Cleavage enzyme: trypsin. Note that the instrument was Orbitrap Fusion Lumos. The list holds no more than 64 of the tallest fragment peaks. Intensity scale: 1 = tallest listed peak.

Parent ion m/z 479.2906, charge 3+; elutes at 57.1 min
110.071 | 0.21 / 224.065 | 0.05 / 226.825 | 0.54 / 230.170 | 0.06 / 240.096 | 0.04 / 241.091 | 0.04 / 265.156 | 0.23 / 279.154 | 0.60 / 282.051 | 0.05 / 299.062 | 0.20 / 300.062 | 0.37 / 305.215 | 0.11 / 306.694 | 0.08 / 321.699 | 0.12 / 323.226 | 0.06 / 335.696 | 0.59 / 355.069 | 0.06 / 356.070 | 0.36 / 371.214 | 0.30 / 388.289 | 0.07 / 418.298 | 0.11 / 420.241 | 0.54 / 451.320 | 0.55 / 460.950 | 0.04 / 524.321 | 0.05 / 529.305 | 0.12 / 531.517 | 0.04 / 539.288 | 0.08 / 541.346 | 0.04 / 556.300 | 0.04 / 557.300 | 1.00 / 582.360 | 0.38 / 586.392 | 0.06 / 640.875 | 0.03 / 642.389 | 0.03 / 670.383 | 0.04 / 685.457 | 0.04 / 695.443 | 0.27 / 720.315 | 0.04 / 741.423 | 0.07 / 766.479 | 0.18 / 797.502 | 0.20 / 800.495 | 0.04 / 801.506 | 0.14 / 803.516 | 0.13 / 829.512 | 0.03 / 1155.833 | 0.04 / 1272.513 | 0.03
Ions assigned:
mz,ion
451.320,y1+ +K[TMTpro]
582.360,y2+ +M
695.443,y3+ +L
766.479,y4+ +A
420.241,b1+ +[TMTpro]-D
557.300,b2+ +H
279.154,b2++
670.383,b3+ +L
335.696,b3++
741.423,b4+ +A
371.214,b4++
539.288,b2-H2O+
529.305,a2+
642.389,a3+
110.071,immonium H
305.215,tag ion
Proposed peptide: [TMTpro]-DHLALMK[TMTpro] (confidence 0.99)
Modified residues: a TMTpro tag on the N-terminus and a TMTpro tag on K7
Share of listed intensity explained: 60%
Bond coverage: 6 of 6
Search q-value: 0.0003
Measured neutral mass: 1434.850 Da